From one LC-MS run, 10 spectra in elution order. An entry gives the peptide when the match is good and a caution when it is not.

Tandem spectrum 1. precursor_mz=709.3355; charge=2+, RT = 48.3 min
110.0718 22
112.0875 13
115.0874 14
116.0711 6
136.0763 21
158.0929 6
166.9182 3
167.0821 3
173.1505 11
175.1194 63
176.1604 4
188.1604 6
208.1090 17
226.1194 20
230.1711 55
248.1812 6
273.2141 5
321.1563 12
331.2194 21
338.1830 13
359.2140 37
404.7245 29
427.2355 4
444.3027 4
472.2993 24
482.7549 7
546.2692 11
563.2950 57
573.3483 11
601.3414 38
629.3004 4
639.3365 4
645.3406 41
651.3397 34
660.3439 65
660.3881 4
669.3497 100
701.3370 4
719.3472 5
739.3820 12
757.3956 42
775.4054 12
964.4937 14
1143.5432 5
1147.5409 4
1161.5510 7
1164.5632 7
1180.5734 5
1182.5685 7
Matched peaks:
  175.1194 y1 +R
  338.1830 y2 +Y
  563.2950 y4 +PQ
  359.2140 b1 +[TMT6plex]-E
  472.2993 b2 +I
  601.3414 b3 +E
  158.0929 y1-17
  321.1563 y2-17
  546.2692 y4-17
  719.3472 y6-98
  757.3956 b5-98
  331.2194 a1
  444.3027 a2
  573.3483 a3
  660.3439 p-98^2
  226.1194 PQ internal
  112.0875 R-17 immonium
  136.0763 Y immonium
  230.1711 intact tag
Best candidate: [TMT6plex]-EIESS[Phospho]PQYR - 0.90 / [TMT6plex]-EIES[Phospho]SPQYR - 0.10
Source protein: Ataxin-2-like protein (Atxn2l, Q7TQH0)
Position in protein: 300-308

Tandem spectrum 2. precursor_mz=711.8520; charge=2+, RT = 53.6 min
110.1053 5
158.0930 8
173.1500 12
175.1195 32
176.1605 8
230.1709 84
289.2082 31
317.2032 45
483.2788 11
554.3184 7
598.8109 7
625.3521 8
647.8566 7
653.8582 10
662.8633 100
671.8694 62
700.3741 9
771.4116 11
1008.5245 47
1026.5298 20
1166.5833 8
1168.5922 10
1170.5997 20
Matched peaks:
  175.1195 y1 +R
  700.3741 y8
  771.4116 y9 +A
  317.2032 b1 +[TMT6plex]-S
  158.0930 y1-17
  1008.5245 y12-98
  483.2788 b3-98
  554.3184 b4-98
  625.3521 b5-98
  289.2082 a1
  662.8633 p-98^2
  230.1709 intact tag
Best candidate: [TMT6plex]-SPS[Phospho]AAGPSGGGLR - 0.80 / [TMT6plex]-S[Phospho]PSAAGPSGGGLR - 0.10
Source protein: Sphingosine 1-phosphate receptor 5 (S1pr5, Q91X56)
Position in protein: 340-352

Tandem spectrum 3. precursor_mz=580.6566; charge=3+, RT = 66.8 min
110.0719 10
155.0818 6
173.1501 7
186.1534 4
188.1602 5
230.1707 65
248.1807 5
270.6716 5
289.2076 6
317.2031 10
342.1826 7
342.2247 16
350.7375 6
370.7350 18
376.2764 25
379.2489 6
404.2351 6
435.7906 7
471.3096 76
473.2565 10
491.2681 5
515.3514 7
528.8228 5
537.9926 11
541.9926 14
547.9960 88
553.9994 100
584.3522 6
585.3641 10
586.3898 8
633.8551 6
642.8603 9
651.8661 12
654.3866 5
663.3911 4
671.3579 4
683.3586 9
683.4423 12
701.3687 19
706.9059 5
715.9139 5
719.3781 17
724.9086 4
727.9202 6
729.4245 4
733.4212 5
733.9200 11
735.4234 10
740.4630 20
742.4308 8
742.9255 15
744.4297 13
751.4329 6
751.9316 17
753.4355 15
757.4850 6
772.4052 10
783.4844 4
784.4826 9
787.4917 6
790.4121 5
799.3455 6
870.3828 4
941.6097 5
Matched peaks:
  376.2764 y1 +K[TMT6plex]
  350.7375 y4^2 +PAR
  757.4850 y5 +G
  379.2489 y5^2
  435.7906 y6^2 +L
  941.6097 y7 +A
  471.3096 y7^2
  528.8228 y8^2 +D
  585.3641 y9^2 +L
  317.2031 b1 +[TMT6plex]-S
  404.2351 b2 +S
  799.3455 b5 +S[Phospho]LD
  870.3828 b6 +A
  515.3514 y2-17
  586.3898 y3-17
  683.4423 y4-17
  342.2247 y4-17^2
  740.4630 y5-17
  370.7350 y5-17^2
  663.3911 y11-98^2
  473.2565 b3-98
  701.3687 b5-98
  772.4052 b6-98
  633.8551 b11-98^2
  289.2076 a1
  547.9960 p-98^3
  155.0818 GP internal
  230.1707 intact tag
Best candidate: [TMT6plex]-SSS[Phospho]LDALGPARK[TMT6plex] - 0.90 / [TMT6plex]-SS[Phospho]SLDALGPARK[TMT6plex] - 0.05
Source protein: Uncharacterized protein C1orf198 homolog (Q8C3W1)
Position in protein: 174-185

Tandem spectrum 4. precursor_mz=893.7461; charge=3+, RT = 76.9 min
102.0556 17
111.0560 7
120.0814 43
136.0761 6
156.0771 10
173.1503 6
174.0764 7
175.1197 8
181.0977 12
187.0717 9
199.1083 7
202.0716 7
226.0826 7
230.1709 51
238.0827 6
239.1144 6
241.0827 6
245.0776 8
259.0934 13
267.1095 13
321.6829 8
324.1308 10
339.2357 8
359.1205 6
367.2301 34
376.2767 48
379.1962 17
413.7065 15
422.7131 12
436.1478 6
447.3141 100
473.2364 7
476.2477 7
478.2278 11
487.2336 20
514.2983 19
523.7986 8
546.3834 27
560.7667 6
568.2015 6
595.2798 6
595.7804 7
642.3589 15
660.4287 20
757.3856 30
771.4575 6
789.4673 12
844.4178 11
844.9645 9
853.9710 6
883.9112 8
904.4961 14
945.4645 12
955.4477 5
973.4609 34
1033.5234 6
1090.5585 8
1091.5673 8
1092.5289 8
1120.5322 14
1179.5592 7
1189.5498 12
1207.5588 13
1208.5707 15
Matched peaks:
  376.2767 y1 +K[TMT6plex]
  447.3141 y2 +A
  546.3834 y3 +V
  660.4287 y4 +N
  789.4673 y5 +E
  904.4961 y6 +D
  1090.5585 y8 +GE
  367.2301 b1 +[TMT6plex]-H
  514.2983 b2 +F
  642.3589 b3 +Q
  321.6829 b3^2
  757.3856 b4 +D
  379.1962 b4^2
  844.4178 b5 +S
  422.7131 b5^2
  973.4609 b6 +E
  487.2336 b6^2
  1120.5322 b7 +F
  560.7667 b7^2
  1207.5588 b8 +S
  771.4575 y5-18
  413.7065 b5-18^2
  955.4477 b6-18
  478.2278 b6-18^2
  1189.5498 b8-18
  595.2798 b8-18^2
  339.2357 a1
  945.4645 a6
  1092.5289 a7
  1179.5592 a8
  187.0717 GE internal
  245.0776 ED internal
  359.1205 DEN internal
  102.0556 E immonium
  120.0814 F immonium
  230.1709 intact tag
  595.7804 b8-18^2 13C
  1091.5673 y8 13C
  1208.5707 b8 13C
Best candidate: [TMT6plex]-HFQDSEFSSS[Phospho]QGEDENVAK[TMT6plex] - 0.40 / [TMT6plex]-HFQDSEFSS[Phospho]SQGEDENVAK[TMT6plex] - 0.30 / [TMT6plex]-HFQDSEFS[Phospho]SSQGEDENVAK[TMT6plex] - 0.30
Source protein: Soluble lamin-associated protein of 75 kDa (Fam169a, Q5XG69)
Position in protein: 339-357

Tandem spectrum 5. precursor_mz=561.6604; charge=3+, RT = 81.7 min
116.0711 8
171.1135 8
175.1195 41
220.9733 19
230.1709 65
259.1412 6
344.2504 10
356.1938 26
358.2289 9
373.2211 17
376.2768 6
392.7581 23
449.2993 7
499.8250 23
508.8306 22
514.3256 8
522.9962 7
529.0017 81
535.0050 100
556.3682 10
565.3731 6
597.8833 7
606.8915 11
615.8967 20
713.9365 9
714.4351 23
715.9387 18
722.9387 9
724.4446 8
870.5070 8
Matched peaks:
  175.1195 y1 +R
  373.2211 y3 +PT
  358.2289 b1 +[TMT6plex]-Q
  259.1412 y2-17
  356.1938 y3-17
  870.5070 y8-98
  392.7581 b3-98^2
  449.2993 b4-98^2
  499.8250 b5-98^2
  556.3682 b6-98^2
  606.8915 b7-98^2
  529.0017 p-98^3
  230.1709 intact tag
Best candidate: [TMT6plex]-QK[TMT6plex]S[Phospho]LTLTPTR - 0.85 / [TMT6plex]-QK[TMT6plex]SLTLT[Phospho]PTR - 0.10 / [TMT6plex]-QK[TMT6plex]SLT[Phospho]LTPTR - 0.05

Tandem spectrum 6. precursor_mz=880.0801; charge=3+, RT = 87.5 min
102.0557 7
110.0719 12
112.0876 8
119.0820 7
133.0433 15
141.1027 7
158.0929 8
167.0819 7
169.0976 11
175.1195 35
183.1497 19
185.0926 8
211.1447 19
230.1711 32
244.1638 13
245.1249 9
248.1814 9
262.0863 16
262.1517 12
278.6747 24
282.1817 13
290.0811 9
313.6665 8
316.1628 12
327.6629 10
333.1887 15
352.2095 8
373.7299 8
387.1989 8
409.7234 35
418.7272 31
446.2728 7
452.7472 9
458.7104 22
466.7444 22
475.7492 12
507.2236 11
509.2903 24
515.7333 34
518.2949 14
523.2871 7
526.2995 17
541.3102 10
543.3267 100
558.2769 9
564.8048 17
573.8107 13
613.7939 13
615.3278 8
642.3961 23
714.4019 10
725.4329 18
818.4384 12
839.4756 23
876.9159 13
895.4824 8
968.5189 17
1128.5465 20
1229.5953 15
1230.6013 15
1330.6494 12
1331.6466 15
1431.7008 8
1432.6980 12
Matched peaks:
  175.1195 y1 +R
  262.1517 y2 +S
  333.1887 y3 +A
  446.2728 y4 +L
  543.3267 y5 +P
  642.3961 y6 +V
  244.1638 b2^2 +[TMT6plex]-TR
  327.6629 b3^2 +S[Phospho]
  458.7104 b5^2 +FD
  515.7333 b6^2 +N
  158.0929 y1-17
  245.1249 y2-17
  316.1628 y3-17
  526.2995 y5-17
  725.4329 y7-64
  839.4756 y8-64
  968.5189 y9-64
  1128.5465 y10-64
  1229.5953 y11-64
  1330.6494 y12-64
  1431.7008 y13-64
  278.6747 b3-98^2
  352.2095 b4-98^2
  818.4384 b5-98
  409.7234 b5-98^2
  466.7444 b6-98^2
  507.2236 b6-17^2
  523.2871 b7-98^2
  573.8107 b8-98^2
  613.7939 b8-18^2
  183.1497 PL-28 internal
  211.1447 PL internal
  262.0863 TC[Carbamidomethyl] internal
  282.1817 PLA internal
  290.0811 C[Carbamidomethyl]E internal
  102.0557 E immonium
  112.0876 R-17 immonium
  133.0433 C(cam) immonium
  230.1711 intact tag
  1230.6013 y11-64 13C
  1331.6466 y12-64 13C
  1432.6980 y13-64 13C
Best candidate: [TMT6plex]-TRS[Phospho]FDNLTTTC[Carbamidomethyl]ENM[Oxidation]VPLASR - 0.90 / [TMT6plex]-T[Phospho]RSFDNLTTTC[Carbamidomethyl]ENM[Oxidation]VPLASR - 0.10
Source protein: Phosphatidylinositol-3,5-bisphosphate 3-phosphatase MTMR3 (Mtmr3, Q8K296)
Position in protein: 611-630

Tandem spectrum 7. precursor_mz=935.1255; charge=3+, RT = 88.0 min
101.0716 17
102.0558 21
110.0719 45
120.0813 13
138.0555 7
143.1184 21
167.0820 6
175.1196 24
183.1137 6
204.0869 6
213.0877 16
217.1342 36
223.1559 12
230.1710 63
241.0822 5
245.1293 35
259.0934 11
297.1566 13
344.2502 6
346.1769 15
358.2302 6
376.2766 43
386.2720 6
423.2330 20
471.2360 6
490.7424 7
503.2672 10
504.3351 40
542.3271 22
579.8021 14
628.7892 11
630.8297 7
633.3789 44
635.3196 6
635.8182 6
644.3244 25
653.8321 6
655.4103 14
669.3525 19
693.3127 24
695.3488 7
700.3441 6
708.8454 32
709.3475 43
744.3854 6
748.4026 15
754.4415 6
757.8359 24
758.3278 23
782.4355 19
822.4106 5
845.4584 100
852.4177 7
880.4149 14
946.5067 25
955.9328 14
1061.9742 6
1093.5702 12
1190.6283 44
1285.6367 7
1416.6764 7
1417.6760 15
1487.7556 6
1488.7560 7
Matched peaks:
  376.2766 y1 +K[TMT6plex]
  504.3351 y2 +Q
  633.3789 y3 +E
  748.4026 y4 +D
  845.4584 y5 +P
  423.2330 y5^2
  946.5067 y6 +T
  1093.5702 y7 +F
  1190.6283 y8 +P
  386.2720 b1 +[TMT6plex]-R
  628.7892 b9^2
  693.3127 b10^2 +E
  757.8359 b11^2 +E
  542.3271 b3-98
  655.4103 b4-98
  822.4106 b5-18
  880.4149 b6-17
  490.7424 b7-18^2
  579.8021 b9-98^2
  644.3244 b10-98^2
  1416.6764 b11-98
  708.8454 b11-98^2
  213.0877 PD internal
  217.1342 PF-28 internal
  241.0822 EE-18 internal
  245.1293 PF internal
  259.0934 EE internal
  346.1769 PFT internal
  101.0716 Q immonium
  102.0558 E immonium
  120.0813 F immonium
  230.1710 intact tag
  709.3475 b11-98^2 13C
Best candidate: [TMT6plex]-RSS[Phospho]ISGTEEEEVPFTPDEQK[TMT6plex] - 0.45 / [TMT6plex]-RS[Phospho]SISGTEEEEVPFTPDEQK[TMT6plex] - 0.35 / [TMT6plex]-RSSIS[Phospho]GTEEEEVPFTPDEQK[TMT6plex] - 0.15

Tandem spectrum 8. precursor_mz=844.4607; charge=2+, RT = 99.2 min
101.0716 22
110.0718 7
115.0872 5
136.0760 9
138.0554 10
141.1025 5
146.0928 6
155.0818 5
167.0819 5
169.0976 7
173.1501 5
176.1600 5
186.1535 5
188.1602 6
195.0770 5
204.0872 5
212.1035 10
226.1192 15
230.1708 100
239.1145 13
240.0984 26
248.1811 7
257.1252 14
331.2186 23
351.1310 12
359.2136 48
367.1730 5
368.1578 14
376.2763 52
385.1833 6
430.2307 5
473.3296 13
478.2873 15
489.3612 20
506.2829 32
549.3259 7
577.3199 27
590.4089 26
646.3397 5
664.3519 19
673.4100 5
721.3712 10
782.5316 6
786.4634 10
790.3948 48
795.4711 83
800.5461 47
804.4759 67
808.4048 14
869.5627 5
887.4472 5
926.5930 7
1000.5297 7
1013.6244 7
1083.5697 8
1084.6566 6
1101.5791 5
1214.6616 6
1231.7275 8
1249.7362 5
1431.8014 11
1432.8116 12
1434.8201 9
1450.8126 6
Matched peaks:
  376.2763 y1 +K[TMT6plex]
  489.3612 y2 +L
  590.4089 y3 +T
  800.5461 y5 +PL
  359.2136 b1 +[TMT6plex]-E
  506.2829 b2 +F
  577.3199 b3 +A
  664.3519 b4 +S
  721.3712 b5 +G
  782.5316 y5-18
  869.5627 y6-98
  926.5930 y7-98
  1013.6244 y8-98
  1084.6566 y9-98
  1231.7275 y10-98
  646.3397 b4-18
  790.3948 b6-98
  887.4472 b7-98
  1000.5297 b8-98
  1101.5791 b9-98
  1214.6616 b10-98
  331.2186 a1
  478.2873 a2
  549.3259 a3
  795.4711 p-98^2
  230.1708 intact tag
Best candidate: [TMT6plex]-EFASGS[Phospho]PLTLK[TMT6plex] - 0.99
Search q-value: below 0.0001
Source protein: Protein unc-79 homolog (Unc79, Q0KK59)
Position in protein: 1735-1745

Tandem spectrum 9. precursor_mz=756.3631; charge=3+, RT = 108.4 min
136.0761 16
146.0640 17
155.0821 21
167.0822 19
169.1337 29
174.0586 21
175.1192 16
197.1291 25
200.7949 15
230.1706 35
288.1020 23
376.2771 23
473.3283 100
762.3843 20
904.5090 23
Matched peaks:
  376.2771 y1 +K[TMT6plex]
  473.3283 y2 +P
  904.5090 y6
  174.0586 b1 +[Acetyl]-M
  288.1020 b2 +N
  146.0640 a1
  155.0821 PG internal
  169.1337 PV-28 internal
  197.1291 PV internal
  136.0761 Y immonium
  230.1706 intact tag
Best candidate: [Acetyl]-MNPVYS[Phospho]PVQPGAPYGNPK[TMT6plex] - 0.80 / [Acetyl]-MNPVY[Phospho]SPVQPGAPYGNPK[TMT6plex] - 0.05
Source protein: Protein FAM168A (Fam168a, Q8BGZ2)
Position in protein: 1-18

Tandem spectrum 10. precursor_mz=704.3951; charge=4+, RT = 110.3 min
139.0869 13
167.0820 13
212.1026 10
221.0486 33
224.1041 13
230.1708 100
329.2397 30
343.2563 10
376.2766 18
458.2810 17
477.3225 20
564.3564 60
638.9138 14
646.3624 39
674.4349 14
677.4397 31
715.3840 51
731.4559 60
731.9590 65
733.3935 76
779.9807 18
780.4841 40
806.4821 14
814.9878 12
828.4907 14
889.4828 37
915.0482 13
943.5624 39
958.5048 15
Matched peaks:
  376.2766 y1 +K[TMT6plex]
  477.3225 y2 +T
  564.3564 y3 +S
  677.4397 y4 +I
  806.4821 y5 +E
  638.9138 y7^2 +K[TMT6plex]L
  674.4349 y8^2 +A
  731.4559 y10^2 +GG
  779.9807 y11^2 +P
  329.2397 b1 +[TMT6plex]-V
  458.2810 b2 +E
  646.3624 b4 +ST
  733.3935 b5 +S
  889.4828 b7 +VG
  715.3840 b5-18
  958.5048 b8-18
  212.1026 PGG internal
  230.1708 intact tag
  731.9590 y10^2 13C
Best candidate: [TMT6plex]-VESTSVGSIS[Phospho]PGGAK[TMT6plex]LEISTK[TMT6plex] - 0.85 / [TMT6plex]-VESTSVGS[Phospho]ISPGGAK[TMT6plex]LEISTK[TMT6plex] - 0.15
Source protein: Band 4.1-like protein 3 (Epb41l3, Q9WV92)
Position in protein: 795-815

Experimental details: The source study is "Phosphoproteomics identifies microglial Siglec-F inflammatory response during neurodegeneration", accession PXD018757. Species: Mus musculus. Recorded for this sample: method: TMT labelled, phosphopeptide enrichment, LC-MS/MS. Proteins were digested with trypsin. These are HCD spectra.